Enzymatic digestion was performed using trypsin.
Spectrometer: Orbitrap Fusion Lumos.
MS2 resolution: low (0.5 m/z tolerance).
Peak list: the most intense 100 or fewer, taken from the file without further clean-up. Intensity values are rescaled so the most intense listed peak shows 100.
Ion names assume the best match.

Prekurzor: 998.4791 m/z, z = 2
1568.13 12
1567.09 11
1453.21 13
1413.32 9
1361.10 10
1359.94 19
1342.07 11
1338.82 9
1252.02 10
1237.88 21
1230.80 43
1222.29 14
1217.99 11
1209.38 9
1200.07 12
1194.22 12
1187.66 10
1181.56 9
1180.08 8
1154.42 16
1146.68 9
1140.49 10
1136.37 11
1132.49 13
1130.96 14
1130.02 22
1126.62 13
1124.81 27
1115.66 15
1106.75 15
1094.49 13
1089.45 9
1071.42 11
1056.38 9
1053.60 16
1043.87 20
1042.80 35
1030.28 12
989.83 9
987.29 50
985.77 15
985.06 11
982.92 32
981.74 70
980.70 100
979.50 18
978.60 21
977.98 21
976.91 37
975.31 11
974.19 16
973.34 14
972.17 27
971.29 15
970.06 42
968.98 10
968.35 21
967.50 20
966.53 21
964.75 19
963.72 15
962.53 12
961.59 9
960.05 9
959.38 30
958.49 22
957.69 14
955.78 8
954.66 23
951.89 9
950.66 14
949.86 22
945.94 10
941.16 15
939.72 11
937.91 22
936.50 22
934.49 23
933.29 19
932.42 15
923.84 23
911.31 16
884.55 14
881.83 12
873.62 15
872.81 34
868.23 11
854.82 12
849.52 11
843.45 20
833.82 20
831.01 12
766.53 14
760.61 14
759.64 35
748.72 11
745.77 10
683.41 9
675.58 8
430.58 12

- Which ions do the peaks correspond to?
  430.58: y4; 759.64: y7 +NTN; 872.81: y8 +I; 985.77: y9 +I; 1042.80: y10 +G; 1130.02: y11 +S; 1230.80: y12 +T; 1359.94: y13 +E; 766.53: b7; 954.66: b9 +TS; 1124.81: b11 +GI; 1237.88: b12 +I; 1567.09: b15 +NTN; 849.52: b8-H2O; 1106.75: b11-H2O; 989.83: p-H2O(2+); 760.61: y7 13C; 873.62: y8 13C; 955.78: b9 13C; 1043.87: y10 13C; 1130.96: y11 13C; 1361.10: y13 13C; 1568.13: b15 13C

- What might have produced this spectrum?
  AGESEYETSGIINTNPVSK - very strong

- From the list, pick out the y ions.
  y4, y7, y8, y9, y10, y11, y12 and y13.

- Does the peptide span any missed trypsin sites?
  Missed cleavages: none.

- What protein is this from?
  Phosphoglycerate mutase (SELMODRAFT_128956, D8T004), residues 21 to 39; it is shared, with other genes numbering 1.

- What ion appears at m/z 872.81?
  At m/z 872.81: y8, corresponding to the last 8 residues (INTNPVSK), charge 1+.